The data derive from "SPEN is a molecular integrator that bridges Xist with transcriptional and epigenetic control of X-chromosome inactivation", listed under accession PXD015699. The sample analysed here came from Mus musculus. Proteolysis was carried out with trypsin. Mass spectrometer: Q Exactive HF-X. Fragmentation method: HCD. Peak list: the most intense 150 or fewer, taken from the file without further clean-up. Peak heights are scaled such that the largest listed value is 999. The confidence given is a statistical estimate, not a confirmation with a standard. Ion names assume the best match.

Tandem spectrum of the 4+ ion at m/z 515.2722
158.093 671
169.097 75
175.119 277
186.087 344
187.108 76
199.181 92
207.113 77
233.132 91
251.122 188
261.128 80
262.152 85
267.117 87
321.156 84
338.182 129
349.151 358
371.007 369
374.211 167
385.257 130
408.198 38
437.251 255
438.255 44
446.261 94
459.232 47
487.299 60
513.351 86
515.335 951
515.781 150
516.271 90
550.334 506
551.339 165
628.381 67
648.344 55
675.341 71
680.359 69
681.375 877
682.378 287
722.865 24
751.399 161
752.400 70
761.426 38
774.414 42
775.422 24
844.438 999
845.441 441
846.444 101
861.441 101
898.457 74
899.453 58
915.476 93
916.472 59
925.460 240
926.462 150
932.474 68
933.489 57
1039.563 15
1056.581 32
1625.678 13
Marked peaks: 158.093 = y1-17 | 175.119 = y1 | 374.211 = b3 | 385.257 = y3 | 233.132 = a2 | 513.351 = y4 | 261.128 = b2 | 628.381 = y5 | 487.299 = b4 | 1056.581 = y9 | 1039.563 = y9-17
Sequences that fit:
* M(ox)ILIQDGSQNTNVDKPLR	probable
Modifications: oxidation on M1 | Formula: C86H148N26O30S | Explained intensity: 17% | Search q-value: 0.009 | From protein: Far upstream element-binding protein 2 (Khsrp, Q3U0V1) | Taxon: Mus musculus | Precursor neutral mass: 2057.060 Da
Probable co-eluting peptide: NAYMLVYR (2+), giving 186.087 = b2 | 338.182 = y2 | 349.151 = b3 | 437.251 = y3 | 550.334 = y4 | 681.375 = y5 | 844.438 = y6 | 915.476 = y7